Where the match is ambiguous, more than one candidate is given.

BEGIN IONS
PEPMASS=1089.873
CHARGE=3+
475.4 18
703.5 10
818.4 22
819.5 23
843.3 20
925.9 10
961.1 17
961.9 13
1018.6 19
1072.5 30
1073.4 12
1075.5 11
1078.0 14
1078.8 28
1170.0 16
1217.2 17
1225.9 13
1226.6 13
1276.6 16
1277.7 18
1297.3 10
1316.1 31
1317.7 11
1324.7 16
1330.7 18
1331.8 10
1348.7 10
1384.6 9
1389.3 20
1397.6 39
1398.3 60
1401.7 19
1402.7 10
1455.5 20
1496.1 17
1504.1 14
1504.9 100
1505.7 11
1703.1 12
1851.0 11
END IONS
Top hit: QNQYSPLSVAELATSLFAANSGSLDDIDVNK, strong, 90%
Mods: none
Elemental formula: C141H223N37O52
Matched intensity: 27%
Backbone bonds with an ion: 8 of 30
Neutral mass: 3266.597 Da
Residues whose order the peaks leave open: Q1-L12, T14-A19, N20-S21, S23-L24, D26-I27, D28-K31
Peak labels:
1397.6: b27(2+)
818.4: y7
1401.7: b13
1018.6: y9
1330.7: b12
475.4: y4
1276.6: y12
1225.9: b24(2+)
1075.5: y10
1331.8: b12 M+1
1402.7: b13 M+1
703.5: y6
1384.6: b13-NH3

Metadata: Species in the dataset: Bathymodiolus thermophilus and Bathymodiolus azoricus. The sample: material: gill tissue. Digest: trypsin. MS2 resolution: low (0.5 m/z tolerance).